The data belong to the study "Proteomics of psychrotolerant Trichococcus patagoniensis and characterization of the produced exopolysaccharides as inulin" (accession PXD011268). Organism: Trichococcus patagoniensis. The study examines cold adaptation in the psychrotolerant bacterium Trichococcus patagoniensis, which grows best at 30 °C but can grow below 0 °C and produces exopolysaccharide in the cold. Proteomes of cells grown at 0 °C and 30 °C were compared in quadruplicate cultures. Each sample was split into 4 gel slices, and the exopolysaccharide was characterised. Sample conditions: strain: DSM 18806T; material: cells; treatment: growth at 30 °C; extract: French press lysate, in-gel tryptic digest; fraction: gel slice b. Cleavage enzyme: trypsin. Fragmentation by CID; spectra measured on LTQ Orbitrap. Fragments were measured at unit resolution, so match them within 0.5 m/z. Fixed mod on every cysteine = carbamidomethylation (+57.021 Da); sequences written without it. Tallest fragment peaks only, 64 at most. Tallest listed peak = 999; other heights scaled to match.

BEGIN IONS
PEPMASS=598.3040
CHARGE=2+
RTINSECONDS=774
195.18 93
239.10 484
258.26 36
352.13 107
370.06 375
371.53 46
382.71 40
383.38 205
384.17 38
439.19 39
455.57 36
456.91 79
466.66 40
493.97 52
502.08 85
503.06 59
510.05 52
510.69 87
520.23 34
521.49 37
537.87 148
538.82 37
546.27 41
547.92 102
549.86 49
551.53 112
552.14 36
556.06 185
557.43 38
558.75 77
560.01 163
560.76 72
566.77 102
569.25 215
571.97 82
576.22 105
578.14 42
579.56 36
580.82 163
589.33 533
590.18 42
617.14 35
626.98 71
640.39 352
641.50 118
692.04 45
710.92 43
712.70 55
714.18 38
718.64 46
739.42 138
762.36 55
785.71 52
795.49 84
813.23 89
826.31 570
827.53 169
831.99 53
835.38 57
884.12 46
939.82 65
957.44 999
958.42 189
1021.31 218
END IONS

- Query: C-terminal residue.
  Arginine, symbol R.

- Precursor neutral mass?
  1194.593 Da. Working: subtract the proton mass 1.00728 from the m/z, then multiply by 2.

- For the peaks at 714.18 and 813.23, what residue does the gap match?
  Difference 99.05, in line with valine (V) (residue mass 99.07).

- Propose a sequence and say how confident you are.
  THMSVASVAHR, 99%

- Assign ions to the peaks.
  y9: 957.44
y8: 826.31
precursor-H2O 2+: 589.33
b2: 239.10
b3: 370.06
y6: 640.39
b10: 1021.31
y5: 569.25
y3: 383.38
y9 isotope: 958.42
b5: 556.06
y7: 739.42
y6 isotope: 641.50
b3-H2O: 352.13
y10 2+: 547.92
b8: 813.23
b4-H2O: 439.19
b7: 714.18
y5-NH3: 552.14

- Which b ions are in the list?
  b2, b3, b5, b7, b8 and b10.

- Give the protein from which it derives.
  Putative transcriptional regulator (C8U37_1332, A0A2T5I7Z6), residues 265 to 275.